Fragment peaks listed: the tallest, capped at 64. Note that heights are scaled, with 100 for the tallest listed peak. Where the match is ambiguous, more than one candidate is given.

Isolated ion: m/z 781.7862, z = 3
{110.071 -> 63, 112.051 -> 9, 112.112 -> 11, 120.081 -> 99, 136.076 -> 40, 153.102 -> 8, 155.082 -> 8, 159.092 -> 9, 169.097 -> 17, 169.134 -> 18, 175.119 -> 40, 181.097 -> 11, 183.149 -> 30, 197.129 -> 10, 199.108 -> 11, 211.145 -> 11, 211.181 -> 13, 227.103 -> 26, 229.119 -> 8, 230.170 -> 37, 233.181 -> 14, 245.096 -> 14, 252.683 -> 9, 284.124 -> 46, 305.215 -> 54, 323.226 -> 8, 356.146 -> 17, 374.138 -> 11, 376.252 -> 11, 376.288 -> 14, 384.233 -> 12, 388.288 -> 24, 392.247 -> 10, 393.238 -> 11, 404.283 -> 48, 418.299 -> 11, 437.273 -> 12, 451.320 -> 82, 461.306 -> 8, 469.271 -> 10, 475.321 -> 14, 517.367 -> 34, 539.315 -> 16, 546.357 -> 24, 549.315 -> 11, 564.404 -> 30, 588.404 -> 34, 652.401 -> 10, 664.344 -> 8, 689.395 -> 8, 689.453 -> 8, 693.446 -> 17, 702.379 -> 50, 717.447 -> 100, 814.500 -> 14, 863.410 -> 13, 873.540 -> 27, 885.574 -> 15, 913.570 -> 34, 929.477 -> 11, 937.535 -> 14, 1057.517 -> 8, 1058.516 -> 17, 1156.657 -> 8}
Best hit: (+304.21)-VLAEPVPLPADPM(+15.99)ELK(+304.21)
Posterior probability: 99%
Mods: a TMTpro tag on the N-terminus, oxidation on M13 and a TMTpro tag on K16 | Calculated mass: 2342.3417 Da | Cleavages seen: 10 of 15 | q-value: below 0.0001 | From protein: Surfeit locus protein 1 (SURF1, Q15526) | Position in protein: 98-113 | Neutral mass: 2342.337 Da | Order not fixed by the main ion series: P7-D11, P12-M13
What each peak is: {"b4": 717.45, "y1": 451.32, "cleaved tag": 305.22, "b1": 404.28, "internal-PAD": 284.12, "b6": 913.57, "b2": 517.37, "b3": 588.40, "y2": 564.40, "y5-64": 873.54, "y3": 693.45, "a6": 885.57, "b5": 814.50, "a1": 376.29, "y5": 937.54, "y5-64^2": 437.27, "internal-PM(+15.99)E": 374.14, "y5^2": 469.27, "a4": 689.45, "y8-64": 1156.66}

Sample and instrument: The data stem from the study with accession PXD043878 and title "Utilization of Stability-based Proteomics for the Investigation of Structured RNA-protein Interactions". Sample from Homo sapiens. Recorded for this sample: strain: LNCaP; material: nuclear lysate. Proteins were digested with trypsin. Fragmentation was carried out by HCD, with Orbitrap Exploris 480 as the instrument.